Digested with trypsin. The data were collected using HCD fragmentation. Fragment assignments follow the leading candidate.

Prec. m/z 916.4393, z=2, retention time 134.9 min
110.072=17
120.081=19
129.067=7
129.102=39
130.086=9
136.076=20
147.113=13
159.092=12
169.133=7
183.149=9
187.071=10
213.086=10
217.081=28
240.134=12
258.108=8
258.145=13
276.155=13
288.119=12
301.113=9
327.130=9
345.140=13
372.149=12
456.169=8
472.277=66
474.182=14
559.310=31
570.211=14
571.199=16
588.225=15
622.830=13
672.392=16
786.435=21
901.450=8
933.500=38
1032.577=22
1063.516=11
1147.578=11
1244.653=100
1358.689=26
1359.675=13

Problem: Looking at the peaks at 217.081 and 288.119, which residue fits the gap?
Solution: The peaks are 71.038 apart, matching alanine (A) with residue mass 71.037.

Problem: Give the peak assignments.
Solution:
120.081,imm. F
129.067,internal AG
129.102,y1-H2O
130.086,y1-NH3
147.113,y1
187.071,internal DA
213.086,internal PD
217.081,b2
258.108,internal AGE
258.145,y2-H2O
276.155,y2
288.119,b3
301.113,internal GEN
327.130,b4-H2O
345.140,b4
372.149,internal AGEN
456.169,b5-H2O
472.277,y4
474.182,b5
559.310,y5
570.211,b6-H2O
571.199,b6-NH3
588.225,b6
622.830,y11^2
672.392,y6
786.435,y7
933.500,y8
1032.577,y9
1244.653,y11
1358.689,y12

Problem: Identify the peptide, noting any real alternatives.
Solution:
#1 TDAGENPDVFNLSPVEK [high]

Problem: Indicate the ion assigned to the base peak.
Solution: Peak at m/z 1244.653, assigned y11: the last 11 residues (PDVFNLSPVEK), charge 1+.